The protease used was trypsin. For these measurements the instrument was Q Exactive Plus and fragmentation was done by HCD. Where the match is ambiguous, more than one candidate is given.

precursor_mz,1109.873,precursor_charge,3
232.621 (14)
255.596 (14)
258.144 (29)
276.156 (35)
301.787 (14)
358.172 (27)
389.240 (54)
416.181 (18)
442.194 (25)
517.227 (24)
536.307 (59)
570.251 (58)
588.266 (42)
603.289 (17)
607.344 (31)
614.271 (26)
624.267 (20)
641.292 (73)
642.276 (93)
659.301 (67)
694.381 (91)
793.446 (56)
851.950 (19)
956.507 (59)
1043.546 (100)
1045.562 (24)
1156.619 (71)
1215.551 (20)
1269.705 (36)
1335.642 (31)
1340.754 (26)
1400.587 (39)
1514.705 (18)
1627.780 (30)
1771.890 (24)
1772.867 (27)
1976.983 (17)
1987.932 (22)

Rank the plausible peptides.
SDVNTAAPAGSEQLSQGGSDDALLSYVSAFIEK, 99%

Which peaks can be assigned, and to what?
y2-H2O+ 258.144
y2+ 276.156
int. NTAA 358.172
y3+ 389.240
b4+ 416.181
int. PAGSE 442.194
b5+ 517.227
y4+ 536.307
b6-H2O+ 570.251
b6+ 588.266
y5+ 607.344
b7-H2O+ 641.292
b7-NH3+ 642.276
b7+ 659.301
y6+ 694.381
y7+ 793.446
y8+ 956.507
y9+ 1043.546
y10+ 1156.619
y11+ 1269.705
y12+ 1340.754
y17+ 1771.890

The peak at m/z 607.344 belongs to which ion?
The identity of the m/z 607.344 peak is y5+: the last 5 residues (AFIEK), charge 1+.

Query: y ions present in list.
y2, y3, y4, y5, y6, y7, y8, y9, y10, y11, y12 and y17.

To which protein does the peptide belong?
RAD50-interacting protein 1 (Rint1, Q8BZ36), residues 30 to 62.